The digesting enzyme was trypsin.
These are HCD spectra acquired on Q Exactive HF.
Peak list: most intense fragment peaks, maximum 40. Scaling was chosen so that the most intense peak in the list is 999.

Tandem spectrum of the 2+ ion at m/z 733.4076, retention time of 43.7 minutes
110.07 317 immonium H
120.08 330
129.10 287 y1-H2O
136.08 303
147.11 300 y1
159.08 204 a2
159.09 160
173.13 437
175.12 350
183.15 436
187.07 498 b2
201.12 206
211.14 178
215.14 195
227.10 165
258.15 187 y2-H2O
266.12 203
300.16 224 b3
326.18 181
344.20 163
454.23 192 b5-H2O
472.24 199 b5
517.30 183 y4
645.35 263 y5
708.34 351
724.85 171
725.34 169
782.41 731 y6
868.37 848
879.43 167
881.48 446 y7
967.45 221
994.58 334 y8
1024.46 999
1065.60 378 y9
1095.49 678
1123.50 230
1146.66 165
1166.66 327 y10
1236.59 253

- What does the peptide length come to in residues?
  The peptide is 13 residues long.

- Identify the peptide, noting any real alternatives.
  GELTALVHQLQEK [99%]

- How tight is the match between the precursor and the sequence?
  Compared with the calculated m/z (733.4041), the error amounts to +4.8 ppm.